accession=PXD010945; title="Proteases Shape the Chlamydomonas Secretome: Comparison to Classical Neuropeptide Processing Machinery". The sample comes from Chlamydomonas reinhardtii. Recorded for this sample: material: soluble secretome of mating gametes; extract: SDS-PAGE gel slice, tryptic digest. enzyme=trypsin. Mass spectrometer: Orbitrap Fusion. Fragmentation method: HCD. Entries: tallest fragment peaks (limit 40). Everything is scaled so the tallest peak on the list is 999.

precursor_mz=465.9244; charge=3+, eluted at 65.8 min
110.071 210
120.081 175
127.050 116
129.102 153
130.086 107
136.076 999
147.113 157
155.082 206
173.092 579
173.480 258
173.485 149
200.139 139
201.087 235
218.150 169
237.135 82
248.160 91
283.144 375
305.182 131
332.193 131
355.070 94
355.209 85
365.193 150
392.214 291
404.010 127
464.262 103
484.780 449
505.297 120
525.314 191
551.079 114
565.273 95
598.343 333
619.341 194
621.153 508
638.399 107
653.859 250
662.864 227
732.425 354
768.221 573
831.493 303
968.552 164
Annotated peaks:
147.11 y1 +K
248.16 y2 +T
305.18 y3 +G
392.21 y4 +S
505.30 y5 +L
619.34 y6 +N
732.43 y7 +L
831.49 y8 +V
968.55 y9 +H
484.78 y9^2
598.34 y11^2 +NL
662.86 y12^2 +E
201.09 b2 +AE
565.27 b5 +NLH
129.10 y1-H2O
130.09 y1-NH3
653.86 y12-H2O^2
173.09 a2
237.14 HV internal
365.19 NLH internal
464.26 NLHV internal
110.07 H immonium
Top hit: AENLHVLNLSGTK, secure, 99%
Calculated monoisotopic mass: 1394.7518 Da | Share of listed intensity explained: 51% | Bond coverage: 11 of 12 | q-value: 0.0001 | Order taken from the database: N3-L4